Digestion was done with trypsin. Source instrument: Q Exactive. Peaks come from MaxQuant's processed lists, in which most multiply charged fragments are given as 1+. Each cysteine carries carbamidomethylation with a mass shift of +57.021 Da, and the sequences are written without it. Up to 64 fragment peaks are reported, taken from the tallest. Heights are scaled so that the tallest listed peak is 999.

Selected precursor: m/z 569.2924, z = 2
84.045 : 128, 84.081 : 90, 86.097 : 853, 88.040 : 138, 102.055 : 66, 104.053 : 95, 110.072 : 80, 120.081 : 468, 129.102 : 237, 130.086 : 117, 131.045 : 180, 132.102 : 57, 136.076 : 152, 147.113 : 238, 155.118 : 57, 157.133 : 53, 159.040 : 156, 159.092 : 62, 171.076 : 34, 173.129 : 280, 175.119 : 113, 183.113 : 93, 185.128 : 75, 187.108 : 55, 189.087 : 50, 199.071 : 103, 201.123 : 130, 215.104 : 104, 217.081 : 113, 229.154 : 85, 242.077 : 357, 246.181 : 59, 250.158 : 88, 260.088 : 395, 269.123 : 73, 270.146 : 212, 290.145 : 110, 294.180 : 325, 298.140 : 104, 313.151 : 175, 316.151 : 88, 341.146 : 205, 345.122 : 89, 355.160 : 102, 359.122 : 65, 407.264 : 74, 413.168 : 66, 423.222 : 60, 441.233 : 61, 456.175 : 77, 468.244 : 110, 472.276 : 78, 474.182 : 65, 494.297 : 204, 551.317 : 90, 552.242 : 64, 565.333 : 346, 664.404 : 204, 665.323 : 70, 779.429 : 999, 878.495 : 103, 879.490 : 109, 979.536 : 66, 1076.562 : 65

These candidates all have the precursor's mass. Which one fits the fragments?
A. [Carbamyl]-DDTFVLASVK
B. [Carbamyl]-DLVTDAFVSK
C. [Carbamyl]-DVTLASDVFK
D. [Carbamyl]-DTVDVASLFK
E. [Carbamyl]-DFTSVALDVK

D fits best. Per candidate, the matched b and y ions number 4 for A, 4 for B, 5 for C, 12 for D and 4 for E.

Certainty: high, 85%
Peak annotations: 147.113 y1 | 294.180 y2 | 407.264 y3 | 494.297 y4 | 565.333 y5 | 664.404 y6 | 779.429 y7 | 878.495 y8 | 979.536 y9 | 159.040 b1 | 260.088 b2 | 474.182 b4 | 129.102 y1-H2O | 130.086 y1-NH3 | 242.077 b2-H2O | 341.146 b3-H2O | 456.175 b4-H2O | 131.045 a1 | 173.129 internal-TV-CO | 183.113 internal-TV-H2O | 187.108 internal-VD-CO | 201.123 internal-TV | 215.104 internal-VD | 298.140 internal-TVD-H2O | 316.151 internal-TVD | 84.081 imm(K-NH3) | 86.097 imm(L/I) | 88.040 imm(D) | 120.081 imm(F) | 879.490 y8 M+1